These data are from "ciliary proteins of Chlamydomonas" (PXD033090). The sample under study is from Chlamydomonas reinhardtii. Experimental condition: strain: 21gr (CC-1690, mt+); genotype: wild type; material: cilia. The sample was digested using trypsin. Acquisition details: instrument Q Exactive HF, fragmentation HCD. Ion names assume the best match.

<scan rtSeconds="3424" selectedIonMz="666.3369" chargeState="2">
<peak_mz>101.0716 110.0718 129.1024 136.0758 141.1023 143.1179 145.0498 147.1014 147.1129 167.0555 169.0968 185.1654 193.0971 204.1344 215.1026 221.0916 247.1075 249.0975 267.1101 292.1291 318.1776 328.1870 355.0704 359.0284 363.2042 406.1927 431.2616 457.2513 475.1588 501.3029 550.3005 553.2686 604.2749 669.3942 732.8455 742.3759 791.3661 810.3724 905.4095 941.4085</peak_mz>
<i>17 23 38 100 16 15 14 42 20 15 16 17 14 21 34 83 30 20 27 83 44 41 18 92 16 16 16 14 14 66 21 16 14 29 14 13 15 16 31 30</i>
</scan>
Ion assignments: y3 at 318.1776, b3 at 328.1870, y1-H2O at 129.1024, b2 at 215.1026, y8 at 905.4095, y1 at 147.1129, y4 at 431.2616, y7 at 791.3661
First choice: VDLVNC[+57.0215]EAIGNK
How sure: firm
Modified residues: carbamidomethylation on C6 | Elemental formula: C55H94N16O20S | Error: +3.1 ppm | Intensity explained: 20% | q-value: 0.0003 | Source protein: Right handed beta helix domain-containing protein (CHLRE_17g731500v5, A0A2K3CR08) | Protein positions: 606-617 | Precursor neutral mass: 1330.659 Da | Order not fixed by the main ion series: V1-D2, C6-A8, G10-N11